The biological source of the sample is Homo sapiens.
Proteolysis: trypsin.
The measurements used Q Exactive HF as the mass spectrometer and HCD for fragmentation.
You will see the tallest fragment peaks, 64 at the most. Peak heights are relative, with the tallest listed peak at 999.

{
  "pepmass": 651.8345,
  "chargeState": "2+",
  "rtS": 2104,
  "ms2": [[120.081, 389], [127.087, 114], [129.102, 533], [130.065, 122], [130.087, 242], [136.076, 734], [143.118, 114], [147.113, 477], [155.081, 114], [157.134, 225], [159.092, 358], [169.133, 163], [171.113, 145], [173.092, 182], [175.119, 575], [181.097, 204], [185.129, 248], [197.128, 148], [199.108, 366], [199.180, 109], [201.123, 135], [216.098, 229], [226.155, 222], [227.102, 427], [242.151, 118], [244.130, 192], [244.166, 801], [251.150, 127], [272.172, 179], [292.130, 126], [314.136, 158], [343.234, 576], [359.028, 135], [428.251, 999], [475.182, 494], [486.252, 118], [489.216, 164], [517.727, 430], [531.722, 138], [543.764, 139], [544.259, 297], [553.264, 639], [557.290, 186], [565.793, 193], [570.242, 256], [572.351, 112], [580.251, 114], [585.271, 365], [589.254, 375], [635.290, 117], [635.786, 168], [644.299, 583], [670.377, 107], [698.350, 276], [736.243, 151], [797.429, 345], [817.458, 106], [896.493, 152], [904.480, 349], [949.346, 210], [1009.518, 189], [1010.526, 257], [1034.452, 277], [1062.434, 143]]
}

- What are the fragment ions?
  imm(F) (120.081), y1-H2O (129.102), y1-NH3 (130.087), y1 (147.113), b2-H2O (155.081), b2 (173.092), a3 (242.151), y4 (428.251), y5 (557.290), y10^2 (565.793), y6 (670.377), y8 (904.480)

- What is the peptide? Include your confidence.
  ATPESFIEPPSK
Match probability: 0.95

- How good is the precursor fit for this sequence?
  Calc. m/z 651.8324, error +3.2 ppm.

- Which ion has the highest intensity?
  m/z 428.251 is assigned as y4, that is, the last 4 residues (PPSK), charge 1+.